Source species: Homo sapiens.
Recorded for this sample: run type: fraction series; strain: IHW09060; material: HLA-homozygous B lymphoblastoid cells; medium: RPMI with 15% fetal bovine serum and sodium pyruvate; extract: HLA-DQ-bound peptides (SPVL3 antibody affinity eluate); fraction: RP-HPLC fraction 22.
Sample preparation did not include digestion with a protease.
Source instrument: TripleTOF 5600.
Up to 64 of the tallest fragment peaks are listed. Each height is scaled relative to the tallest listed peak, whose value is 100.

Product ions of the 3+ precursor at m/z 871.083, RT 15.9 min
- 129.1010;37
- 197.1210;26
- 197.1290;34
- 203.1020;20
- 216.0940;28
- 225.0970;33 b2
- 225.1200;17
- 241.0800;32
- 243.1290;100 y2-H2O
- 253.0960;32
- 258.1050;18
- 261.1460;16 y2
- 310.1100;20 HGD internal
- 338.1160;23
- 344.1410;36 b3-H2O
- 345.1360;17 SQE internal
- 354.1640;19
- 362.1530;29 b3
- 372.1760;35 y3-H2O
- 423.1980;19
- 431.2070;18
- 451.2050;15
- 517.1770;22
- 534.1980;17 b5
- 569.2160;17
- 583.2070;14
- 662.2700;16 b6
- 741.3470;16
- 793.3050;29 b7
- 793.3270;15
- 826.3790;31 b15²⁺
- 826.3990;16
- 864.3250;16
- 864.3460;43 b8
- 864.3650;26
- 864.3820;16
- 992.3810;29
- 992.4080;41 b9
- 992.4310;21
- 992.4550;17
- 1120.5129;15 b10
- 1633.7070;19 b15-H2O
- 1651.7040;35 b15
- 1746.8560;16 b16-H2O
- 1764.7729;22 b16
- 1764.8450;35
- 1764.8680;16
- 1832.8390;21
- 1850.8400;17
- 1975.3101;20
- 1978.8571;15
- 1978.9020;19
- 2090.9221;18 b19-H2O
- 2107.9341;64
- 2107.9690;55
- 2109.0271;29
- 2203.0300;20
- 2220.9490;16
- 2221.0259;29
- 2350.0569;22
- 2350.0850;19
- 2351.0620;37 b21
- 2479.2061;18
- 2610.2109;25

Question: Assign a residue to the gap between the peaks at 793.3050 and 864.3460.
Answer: The distance between the peaks is 71.0410, which fits the residue mass of alanine (A), 71.0371.

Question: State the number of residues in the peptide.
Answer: 23 residues in total.

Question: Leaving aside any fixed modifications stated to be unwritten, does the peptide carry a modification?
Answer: No, none to report.

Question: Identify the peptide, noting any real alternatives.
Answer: SHHGDQMAQKSQSTQISQELEEL
How sure: confident
Not ruled out: n/a